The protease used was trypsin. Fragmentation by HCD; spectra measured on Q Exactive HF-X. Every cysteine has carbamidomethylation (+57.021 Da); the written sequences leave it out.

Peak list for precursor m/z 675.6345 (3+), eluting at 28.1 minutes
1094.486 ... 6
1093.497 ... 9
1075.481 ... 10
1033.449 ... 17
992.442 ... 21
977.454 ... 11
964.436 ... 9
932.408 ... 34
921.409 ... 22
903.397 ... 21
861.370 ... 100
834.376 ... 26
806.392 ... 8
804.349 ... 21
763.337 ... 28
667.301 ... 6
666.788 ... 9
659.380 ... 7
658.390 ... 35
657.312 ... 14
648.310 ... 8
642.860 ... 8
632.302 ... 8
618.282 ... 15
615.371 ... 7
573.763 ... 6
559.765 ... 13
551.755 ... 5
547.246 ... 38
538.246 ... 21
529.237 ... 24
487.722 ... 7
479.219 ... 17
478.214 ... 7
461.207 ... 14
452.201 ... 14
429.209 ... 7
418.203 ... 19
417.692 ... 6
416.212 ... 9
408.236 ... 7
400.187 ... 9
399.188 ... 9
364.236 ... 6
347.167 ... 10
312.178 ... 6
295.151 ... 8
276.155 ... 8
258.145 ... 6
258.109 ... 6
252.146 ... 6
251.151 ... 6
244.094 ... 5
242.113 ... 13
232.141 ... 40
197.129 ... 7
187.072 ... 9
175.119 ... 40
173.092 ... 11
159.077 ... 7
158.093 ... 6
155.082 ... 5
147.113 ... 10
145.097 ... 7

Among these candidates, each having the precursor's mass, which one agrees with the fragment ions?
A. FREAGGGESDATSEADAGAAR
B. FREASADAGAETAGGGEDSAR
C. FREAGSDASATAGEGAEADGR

Option C: FREAGSDASATAGEGAEADGR. Counting the matched b and y ions gives 3 for A, 2 for B and 18 for C.

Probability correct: 0.99
Identified fragments: 861.370 = y9, 175.119 = y1, 232.141 = y2, 547.246 = y5, 932.408 = y10, 763.337 = b7, 834.376 = b8, 529.237 = y5-H2O, 921.409 = b9, 804.349 = y8, 903.397 = b9-H2O, 992.442 = b10, 538.246 = b11-H2O++, 418.203 = y4, 1033.449 = y11, 618.282 = y6, 452.201 = b9-H2O++, 461.207 = b9++, 173.092 = int AT, 1075.481 = b11-H2O, 347.167 = y3, 187.072 = int DA, 1093.497 = b11, 666.788 = b14-H2O++, 648.310 = b6, 487.722 = b10-H2O++, 145.097 = int AT-CO, 159.077 = int AS, 417.692 = b8++, 158.093 = y1-NH3, 573.763 = b12-H2O++, 258.109 = int EAG, 155.082 = int AT-H2O, 244.094 = int GEG